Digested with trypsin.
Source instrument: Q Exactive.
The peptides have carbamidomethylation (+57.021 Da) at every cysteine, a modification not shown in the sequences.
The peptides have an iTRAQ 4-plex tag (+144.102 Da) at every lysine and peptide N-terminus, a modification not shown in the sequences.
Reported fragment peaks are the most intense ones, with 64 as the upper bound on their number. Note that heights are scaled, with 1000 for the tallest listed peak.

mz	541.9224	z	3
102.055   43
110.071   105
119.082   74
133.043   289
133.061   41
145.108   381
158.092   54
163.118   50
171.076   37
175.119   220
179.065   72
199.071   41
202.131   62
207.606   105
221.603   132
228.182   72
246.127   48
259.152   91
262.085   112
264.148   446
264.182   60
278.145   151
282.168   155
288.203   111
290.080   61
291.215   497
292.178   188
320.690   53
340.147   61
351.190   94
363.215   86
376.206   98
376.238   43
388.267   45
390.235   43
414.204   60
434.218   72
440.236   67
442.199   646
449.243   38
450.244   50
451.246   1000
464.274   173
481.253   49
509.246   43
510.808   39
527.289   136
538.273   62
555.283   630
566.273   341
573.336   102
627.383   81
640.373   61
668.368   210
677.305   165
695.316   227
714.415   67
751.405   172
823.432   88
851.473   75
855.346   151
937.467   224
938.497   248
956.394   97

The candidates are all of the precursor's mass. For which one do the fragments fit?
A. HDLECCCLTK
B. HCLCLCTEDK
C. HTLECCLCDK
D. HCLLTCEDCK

D.

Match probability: 99%
Marked peaks: 102.055: imm(E); 110.071: imm(H); 133.043: imm(C(cam)); 145.108: tag ion; 221.603: b2++; 262.085: int(TC); 278.145: b3++; 282.168: b1+; 290.080: int(CE); 291.215: y1+; 376.206: b5-H2O++; 414.204: a2+; 434.218: y2-NH3+; 442.199: b2+; 451.246: y2+; 527.289: a3+; 555.283: b3+; 566.273: y3+; 640.373: a4+; 668.368: b4+; 677.305: y4-H2O+; 695.316: y4+; 751.405: b5-H2O+; 855.346: y5+; 956.394: y6+